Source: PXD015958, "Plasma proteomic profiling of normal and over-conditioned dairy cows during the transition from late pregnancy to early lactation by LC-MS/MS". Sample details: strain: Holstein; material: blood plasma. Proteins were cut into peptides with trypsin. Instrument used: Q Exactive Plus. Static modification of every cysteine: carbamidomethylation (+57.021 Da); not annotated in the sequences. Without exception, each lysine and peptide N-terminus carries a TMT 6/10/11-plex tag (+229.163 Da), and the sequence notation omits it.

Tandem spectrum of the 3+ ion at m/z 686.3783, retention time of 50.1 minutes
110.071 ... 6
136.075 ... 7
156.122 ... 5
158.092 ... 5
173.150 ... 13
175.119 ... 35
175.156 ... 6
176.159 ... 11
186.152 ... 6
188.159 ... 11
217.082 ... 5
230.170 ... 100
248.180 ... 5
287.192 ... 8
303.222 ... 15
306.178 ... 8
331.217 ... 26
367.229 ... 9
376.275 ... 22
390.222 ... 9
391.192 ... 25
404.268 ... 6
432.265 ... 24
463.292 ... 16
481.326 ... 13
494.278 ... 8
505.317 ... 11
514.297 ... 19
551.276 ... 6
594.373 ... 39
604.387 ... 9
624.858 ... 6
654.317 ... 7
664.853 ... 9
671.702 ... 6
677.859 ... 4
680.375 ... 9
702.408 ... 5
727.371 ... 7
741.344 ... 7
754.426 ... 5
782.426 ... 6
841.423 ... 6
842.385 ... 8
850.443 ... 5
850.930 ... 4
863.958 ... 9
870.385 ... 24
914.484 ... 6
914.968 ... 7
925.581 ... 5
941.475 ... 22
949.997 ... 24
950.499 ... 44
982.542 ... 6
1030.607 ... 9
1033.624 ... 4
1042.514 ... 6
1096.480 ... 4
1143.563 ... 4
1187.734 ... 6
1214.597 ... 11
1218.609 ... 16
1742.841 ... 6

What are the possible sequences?
TYCSEPEKVEK
Confidence: near certain

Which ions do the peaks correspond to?
376.28 = y1, 505.32 = y2, 604.39 = y3, 481.33 = y4++, 1187.73 = y6, 594.37 = y6++, 702.41 = y8++, 782.43 = y9++, 863.96 = y10++, 331.22 = b1, 494.28 = b2, 654.32 = b3, 741.34 = b4, 870.39 = b5, 1096.48 = b7, 727.37 = b8++, 841.42 = b10++, 303.22 = a1, 842.39 = a5, 680.38 = precursor-H2O+++, 136.08 = imm(Y), 230.17 = cleaved tag
Likely also present: TTPPQLDTDR/2 at m/z 686.87, with 175.12 = y1, 391.19 = y3, 432.27 = b2, 754.43 = b5, 982.54 = b7, 1042.51 = y9